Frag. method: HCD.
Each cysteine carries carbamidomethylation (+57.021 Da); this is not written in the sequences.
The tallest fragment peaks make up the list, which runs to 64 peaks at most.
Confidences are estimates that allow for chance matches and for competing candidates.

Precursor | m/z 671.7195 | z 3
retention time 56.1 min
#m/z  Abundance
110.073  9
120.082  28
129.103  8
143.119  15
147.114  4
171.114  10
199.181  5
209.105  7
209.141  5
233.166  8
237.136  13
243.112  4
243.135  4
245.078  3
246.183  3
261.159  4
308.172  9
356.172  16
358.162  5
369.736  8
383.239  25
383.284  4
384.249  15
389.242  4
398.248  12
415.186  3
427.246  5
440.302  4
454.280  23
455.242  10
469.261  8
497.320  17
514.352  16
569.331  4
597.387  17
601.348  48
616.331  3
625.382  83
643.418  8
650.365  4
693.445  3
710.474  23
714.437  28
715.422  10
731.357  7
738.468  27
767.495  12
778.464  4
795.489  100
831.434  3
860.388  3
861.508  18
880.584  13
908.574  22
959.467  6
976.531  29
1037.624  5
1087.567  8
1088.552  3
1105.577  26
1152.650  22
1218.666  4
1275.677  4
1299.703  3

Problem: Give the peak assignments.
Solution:
y1 +K	147.114
y2 +V	246.183
y3 +H	383.239
y4 +A	454.280
y5 +F	601.348
y6 +I	714.437
y7 +F	861.508
y8 +D	976.531
y9 +E	1105.577
y10 +L	1218.666
y11 +G	1275.677
b3 +RLL	383.284
b4 +G	440.302
b5 +G	497.320
b6 +Q	625.382
b7 +L	738.468
b7++	369.736
b8 +G	795.489
b8++	398.248
b9 +L	908.574
b10 +E	1037.624
b11 +D	1152.650
b12 +F	1299.703
b12++	650.365
y1-H2O	129.103
y9-H2O	1087.567
y9-NH3	1088.552
b8-NH3	778.464
b8-H2O++	389.242
a6	597.387
a7	710.474
a8	767.495
a9	880.584
int. LG-CO	143.119
int. LG	171.114
int. AH	209.105
int. HV-CO	209.141
int. FI-CO	233.166
int. HV	237.136
int. GGQ	243.112
int. LE	243.135
int. ED	245.078
int. FI	261.159
int. AHV	308.172
int. FAH	356.172
int. LED	358.162
int. GLED	415.186
int. FAHV	455.242
int. IFAH	469.261
imm(H)	110.073
imm(F)	120.082

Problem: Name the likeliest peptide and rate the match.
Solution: RLLGGQLGLEDFIFAHVK (almost certain, 99%)

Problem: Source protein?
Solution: PDZ domain-containing protein GIPC2 (GIPC2, Q8TF65), residues 95 to 112.

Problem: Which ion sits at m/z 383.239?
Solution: Ion y3 is the peak at m/z 383.239: the last 3 residues (HVK), charge 1+.